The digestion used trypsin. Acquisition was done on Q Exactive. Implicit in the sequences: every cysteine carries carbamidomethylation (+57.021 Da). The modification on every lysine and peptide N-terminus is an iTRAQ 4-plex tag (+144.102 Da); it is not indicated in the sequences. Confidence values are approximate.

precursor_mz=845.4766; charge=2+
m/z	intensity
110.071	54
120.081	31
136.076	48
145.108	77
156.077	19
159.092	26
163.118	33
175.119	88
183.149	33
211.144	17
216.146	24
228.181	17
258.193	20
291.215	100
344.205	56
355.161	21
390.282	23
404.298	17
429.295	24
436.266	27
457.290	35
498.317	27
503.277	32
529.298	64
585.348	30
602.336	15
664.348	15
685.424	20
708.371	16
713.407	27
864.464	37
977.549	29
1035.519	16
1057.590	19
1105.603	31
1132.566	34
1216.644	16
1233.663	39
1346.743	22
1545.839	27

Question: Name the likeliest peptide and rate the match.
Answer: AQLQQLGVTLSMTR, 99%

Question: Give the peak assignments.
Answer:
145.108 intact tag
175.119 y1
216.146 b1
344.205 b2
429.295 a3
457.290 b3
585.348 b4
708.371 y6
713.407 b5
864.464 y8
977.549 y9
1105.603 y10
1216.644 y11-NH3
1233.663 y11
1346.743 y12

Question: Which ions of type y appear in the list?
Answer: y1, y6, y8, y9, y10, y11 and y12.

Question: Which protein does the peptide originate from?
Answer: Nuclear pore complex protein Nup54 (Nup54, Q8BTS4), residues 275 to 288.

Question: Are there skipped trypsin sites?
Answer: The peptide contains none.

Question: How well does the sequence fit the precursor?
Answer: By calculation the m/z is 845.4755, which means an error of +1.3 ppm.